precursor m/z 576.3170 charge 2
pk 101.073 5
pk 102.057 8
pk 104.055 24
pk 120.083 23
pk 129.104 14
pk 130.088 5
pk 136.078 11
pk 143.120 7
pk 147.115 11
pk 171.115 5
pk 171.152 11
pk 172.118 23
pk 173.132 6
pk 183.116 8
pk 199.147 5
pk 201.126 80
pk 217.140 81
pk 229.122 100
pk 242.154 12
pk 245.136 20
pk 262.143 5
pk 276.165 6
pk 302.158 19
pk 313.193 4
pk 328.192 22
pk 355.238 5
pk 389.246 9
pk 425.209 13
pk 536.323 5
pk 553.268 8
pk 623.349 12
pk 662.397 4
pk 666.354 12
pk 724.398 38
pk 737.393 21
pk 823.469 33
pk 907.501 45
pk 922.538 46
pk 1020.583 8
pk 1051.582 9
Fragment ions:
y1: 147.115
y2: 262.143
y3: 425.209
y4: 553.268
y5: 666.354
y6: 737.393
y8: 907.501
y9: 1020.583
b2: 245.136
b3: 302.158
y1-H2O: 129.104
y1-NH3: 130.088
a2: 217.140
internal-GLA: 242.154
internal-ALQ: 313.193
internal-LGLA: 355.238
immonium Q: 101.073
immonium M: 104.055
immonium Y: 136.078
Putative IDs: {"MLGLALQYDK": "very strong, 99%"}
Modifications: none
Precursor error: +12.0 ppm
Bonds covered: 9 of 9
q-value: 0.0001
Protein's organism: Brochothrix thermosphacta

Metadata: Sample conditions: material: bacterial cells; medium: meat simulation medium; time: exponential growth phase. The digesting enzyme was trypsin. The instrument was Q Exactive HF-X, and the fragmentation method was HCD.